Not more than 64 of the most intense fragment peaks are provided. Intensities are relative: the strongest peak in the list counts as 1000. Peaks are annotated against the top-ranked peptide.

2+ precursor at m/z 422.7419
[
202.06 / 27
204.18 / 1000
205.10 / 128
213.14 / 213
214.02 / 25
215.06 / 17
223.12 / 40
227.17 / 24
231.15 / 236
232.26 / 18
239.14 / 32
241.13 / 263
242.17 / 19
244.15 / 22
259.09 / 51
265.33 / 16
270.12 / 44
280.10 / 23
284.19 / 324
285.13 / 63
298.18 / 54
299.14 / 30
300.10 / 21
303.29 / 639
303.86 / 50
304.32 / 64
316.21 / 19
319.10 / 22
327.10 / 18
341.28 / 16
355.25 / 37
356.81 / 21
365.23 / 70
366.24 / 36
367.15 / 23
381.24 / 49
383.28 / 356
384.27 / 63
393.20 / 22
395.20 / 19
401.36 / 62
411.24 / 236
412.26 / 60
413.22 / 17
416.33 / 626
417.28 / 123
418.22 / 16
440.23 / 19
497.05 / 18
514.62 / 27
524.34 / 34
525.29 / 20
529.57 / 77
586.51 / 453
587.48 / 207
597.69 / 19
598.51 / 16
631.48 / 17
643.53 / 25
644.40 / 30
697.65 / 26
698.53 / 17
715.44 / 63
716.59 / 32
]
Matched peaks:
m/z 204.18: y2 +GK
m/z 303.29: y3 +V
m/z 416.33: y4 +L
m/z 586.51: y6 +GL
m/z 715.44: y7 +E
m/z 259.09: b2 +EE
m/z 241.13: b2-H2O
m/z 298.18: b3-H2O
m/z 411.24: b4-H2O
m/z 524.34: b5-H2O
m/z 231.15: a2
m/z 412.26: b4-H2O isotope
m/z 417.28: y4 isotope
m/z 587.48: y6 isotope
m/z 716.59: y7 isotope
Putative IDs:
1) EEGLLVGK [very high]
Modifications: none | Monoisotopic mass: 843.4702 Da | Precursor mass error: -1.1 ppm | Explained intensity: 63% | Cleavages seen: 5 of 7 | Order not fixed by the main ion series: G3-L4, G7-K8

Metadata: The sample is from Arabidopsis thaliana. Recorded for this sample: genotype: DCS4 overexpression (Flag tag); treatment: immunoprecipitation bait DCS4 (Flag tag). The digesting enzyme was trypsin. Spectra from Orbitrap Fusion, fragmentation method HCD. The fragment scans are low resolution (about ±0.5 m/z).